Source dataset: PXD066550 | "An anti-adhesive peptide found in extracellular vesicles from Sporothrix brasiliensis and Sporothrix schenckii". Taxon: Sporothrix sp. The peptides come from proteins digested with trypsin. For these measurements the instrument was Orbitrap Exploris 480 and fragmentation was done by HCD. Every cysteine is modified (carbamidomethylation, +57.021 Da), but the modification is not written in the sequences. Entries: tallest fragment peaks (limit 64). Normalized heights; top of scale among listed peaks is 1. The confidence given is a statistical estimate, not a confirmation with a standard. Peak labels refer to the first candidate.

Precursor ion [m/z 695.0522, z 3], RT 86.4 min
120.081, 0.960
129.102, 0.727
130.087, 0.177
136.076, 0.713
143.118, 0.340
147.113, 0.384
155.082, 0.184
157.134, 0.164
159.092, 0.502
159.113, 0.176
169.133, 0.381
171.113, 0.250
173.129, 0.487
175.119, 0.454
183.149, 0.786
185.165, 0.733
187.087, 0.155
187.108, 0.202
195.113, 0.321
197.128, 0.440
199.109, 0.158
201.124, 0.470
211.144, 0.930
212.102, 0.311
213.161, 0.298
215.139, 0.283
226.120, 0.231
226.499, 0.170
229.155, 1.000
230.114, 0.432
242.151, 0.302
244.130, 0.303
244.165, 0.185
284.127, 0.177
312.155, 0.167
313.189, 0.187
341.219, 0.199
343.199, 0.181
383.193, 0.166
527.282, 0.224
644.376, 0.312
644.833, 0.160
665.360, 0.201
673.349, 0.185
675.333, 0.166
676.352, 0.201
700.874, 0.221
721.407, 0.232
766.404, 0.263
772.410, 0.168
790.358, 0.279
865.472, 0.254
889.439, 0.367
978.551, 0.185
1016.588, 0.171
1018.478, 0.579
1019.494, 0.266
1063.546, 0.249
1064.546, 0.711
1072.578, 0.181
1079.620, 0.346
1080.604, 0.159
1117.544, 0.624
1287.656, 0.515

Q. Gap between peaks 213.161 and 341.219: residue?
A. It works out to 128.058, which fits glutamine (Q) (residue mass 128.059).

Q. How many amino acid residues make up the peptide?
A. Peptide length = 20 residues.

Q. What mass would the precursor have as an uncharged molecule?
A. 2082.135 Da = 3 × (m/z − 1.00728).

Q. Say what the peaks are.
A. 175.119 [y1] | 889.439 [y8] | 1018.478 [y9] | 1117.544 [y10] | 1287.656 [y12] | 700.874 [y13++] | 213.161 [b2] | 341.219 [b3] | 185.165 [a2] | 242.151 [int AIG] | 313.189 [int AAIG] | 343.199 [int SLAA]

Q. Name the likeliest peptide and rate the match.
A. VLQSLAAIGIVEVDEEKGGR
Confidence: 99%

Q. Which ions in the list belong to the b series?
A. b2 and b3.

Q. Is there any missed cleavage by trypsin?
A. Number missed: 1, directly after K17.